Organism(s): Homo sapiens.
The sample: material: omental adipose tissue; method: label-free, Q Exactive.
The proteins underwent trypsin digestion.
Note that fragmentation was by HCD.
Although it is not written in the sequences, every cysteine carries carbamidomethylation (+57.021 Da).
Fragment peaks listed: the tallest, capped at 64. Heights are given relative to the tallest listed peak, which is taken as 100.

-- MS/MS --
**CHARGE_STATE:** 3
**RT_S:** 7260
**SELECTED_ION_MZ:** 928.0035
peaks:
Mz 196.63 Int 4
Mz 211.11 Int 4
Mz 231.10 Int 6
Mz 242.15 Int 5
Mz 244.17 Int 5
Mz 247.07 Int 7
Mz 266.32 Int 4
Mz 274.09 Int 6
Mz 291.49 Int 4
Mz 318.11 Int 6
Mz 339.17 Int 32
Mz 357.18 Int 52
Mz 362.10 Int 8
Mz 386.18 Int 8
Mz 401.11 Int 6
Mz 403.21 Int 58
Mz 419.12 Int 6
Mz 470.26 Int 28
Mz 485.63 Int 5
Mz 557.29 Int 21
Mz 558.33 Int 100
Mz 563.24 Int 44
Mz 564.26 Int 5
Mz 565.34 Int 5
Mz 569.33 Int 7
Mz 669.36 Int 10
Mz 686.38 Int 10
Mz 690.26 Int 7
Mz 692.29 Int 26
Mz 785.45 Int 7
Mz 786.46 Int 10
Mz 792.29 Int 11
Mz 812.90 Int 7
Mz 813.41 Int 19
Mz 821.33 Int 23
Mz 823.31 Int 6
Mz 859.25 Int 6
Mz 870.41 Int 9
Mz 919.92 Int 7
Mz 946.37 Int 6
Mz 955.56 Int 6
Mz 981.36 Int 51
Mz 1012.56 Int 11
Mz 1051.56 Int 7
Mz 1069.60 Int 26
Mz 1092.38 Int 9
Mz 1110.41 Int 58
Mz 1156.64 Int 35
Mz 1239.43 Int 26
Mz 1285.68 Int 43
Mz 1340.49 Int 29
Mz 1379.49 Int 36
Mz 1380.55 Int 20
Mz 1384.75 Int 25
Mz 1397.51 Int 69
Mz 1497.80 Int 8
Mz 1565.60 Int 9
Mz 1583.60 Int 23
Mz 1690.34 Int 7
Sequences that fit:
#1 M(ox)DACCCSVGAAWGTEECEECPMR (fairly high)
Mass error: +5.8 ppm; Matched intensity: 45%; Bond coverage: 10 of 22; Protein's organism: Homo sapiens; Order taken from the database: M1-A11, P21-R23
Identified fragments: 403.21: y3 +PMR; 563.24: y4 +C; 692.29: y5 +E; 821.33: y6 +E; 981.36: y7 +C; 1110.41: y8 +E; 1239.43: y9 +E; 1340.49: y10 +T; 1397.51: y11 +G; 1583.60: y12 +W; 792.29: y12++; 386.18: y3-NH3; 1092.38: y8-H2O; 1379.49: y11-H2O; 690.26: y11-H2O++; 1565.60: y12-H2O; 231.10: internal TE